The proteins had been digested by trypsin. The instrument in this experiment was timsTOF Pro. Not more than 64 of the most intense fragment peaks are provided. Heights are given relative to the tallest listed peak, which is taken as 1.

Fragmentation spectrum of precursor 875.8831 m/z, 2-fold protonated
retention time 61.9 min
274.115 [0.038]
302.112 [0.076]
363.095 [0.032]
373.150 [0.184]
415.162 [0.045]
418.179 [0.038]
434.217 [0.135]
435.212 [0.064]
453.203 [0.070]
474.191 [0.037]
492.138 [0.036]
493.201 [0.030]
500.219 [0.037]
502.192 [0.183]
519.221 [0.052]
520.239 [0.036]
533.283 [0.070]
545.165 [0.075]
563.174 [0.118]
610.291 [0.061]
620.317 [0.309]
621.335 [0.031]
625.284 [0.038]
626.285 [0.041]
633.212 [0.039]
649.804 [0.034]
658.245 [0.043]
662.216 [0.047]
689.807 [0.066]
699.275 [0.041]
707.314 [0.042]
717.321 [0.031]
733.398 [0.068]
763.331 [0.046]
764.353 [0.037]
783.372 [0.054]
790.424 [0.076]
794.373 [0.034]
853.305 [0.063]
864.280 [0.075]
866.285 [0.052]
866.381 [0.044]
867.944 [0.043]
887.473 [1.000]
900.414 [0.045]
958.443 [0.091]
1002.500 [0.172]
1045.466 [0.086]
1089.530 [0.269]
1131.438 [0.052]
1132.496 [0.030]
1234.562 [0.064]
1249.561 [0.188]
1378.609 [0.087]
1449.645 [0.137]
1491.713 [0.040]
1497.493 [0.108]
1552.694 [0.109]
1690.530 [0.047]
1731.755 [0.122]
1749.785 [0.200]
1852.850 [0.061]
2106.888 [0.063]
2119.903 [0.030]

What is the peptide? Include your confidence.
DWAEC(+57.02)SDPGLSVC(+57.02)VR
Estimated probability: 99%

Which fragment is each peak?
274.115 a2; 302.112 b2; 363.095 internal C(+57.02)SD; 373.150 b3; 434.217 y3; 492.138 internal EC(+57.02)SD; 502.192 b4; 533.283 y4; 620.317 y5; 625.284 y11²⁺; 662.216 b5; 689.807 y12²⁺; 733.398 y6; 790.424 y7; 864.280 b7; 887.473 y8; 1002.500 y9; 1089.530 y10; 1131.438 b10; 1249.561 y11; 1378.609 y12; 1449.645 y13